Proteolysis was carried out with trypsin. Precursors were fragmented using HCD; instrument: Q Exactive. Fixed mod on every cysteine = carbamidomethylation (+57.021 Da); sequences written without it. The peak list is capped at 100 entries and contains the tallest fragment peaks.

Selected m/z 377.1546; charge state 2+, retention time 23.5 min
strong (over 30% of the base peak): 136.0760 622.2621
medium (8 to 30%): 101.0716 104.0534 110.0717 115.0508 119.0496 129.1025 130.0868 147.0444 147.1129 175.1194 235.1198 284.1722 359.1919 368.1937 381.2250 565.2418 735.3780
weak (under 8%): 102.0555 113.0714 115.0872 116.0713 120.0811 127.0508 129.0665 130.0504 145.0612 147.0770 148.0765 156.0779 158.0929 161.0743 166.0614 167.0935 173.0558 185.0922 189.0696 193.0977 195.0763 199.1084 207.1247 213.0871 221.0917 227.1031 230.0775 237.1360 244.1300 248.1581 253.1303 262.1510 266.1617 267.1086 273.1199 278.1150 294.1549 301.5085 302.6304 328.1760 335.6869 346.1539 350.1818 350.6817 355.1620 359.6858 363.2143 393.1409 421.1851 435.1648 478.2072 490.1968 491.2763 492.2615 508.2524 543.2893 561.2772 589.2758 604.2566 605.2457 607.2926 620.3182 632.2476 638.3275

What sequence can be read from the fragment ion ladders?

From precursor m/z 377.1546 and charge 2+, the neutral mass comes to 752.295 Da.

y series read C-terminus first; origin at water plus a proton (19.018):
y1 175.1194: +156.1016 = R
y3 421.1851: +246.0657 = possibly D + M
y4 478.2072: +57.0221 = G
y5 565.2418: +87.0346 = S
y6 622.2621: +57.0203 = G
From: last y ion; to: whole peptide (MH+); difference: 131.04 = M

The steps fix MGSG<gap 246.0657>R, where a mass stands for residues that they leave open.

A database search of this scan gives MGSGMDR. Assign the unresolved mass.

- MD: calculated 246.067, observed 246.0657
Whole peptide: calculated 752.295 Da, measured 752.295.

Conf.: almost certain
Marked peaks:
175.12 → y1
421.19 → y3
478.21 → y4
565.24 → y5
622.26 → y6
189.07 → b2
158.09 → y1-NH3
273.12 → y2-NH3
604.26 → y6-H2O
302.63 → y6-H2O 2+
161.07 → a2
104.05 → M immonium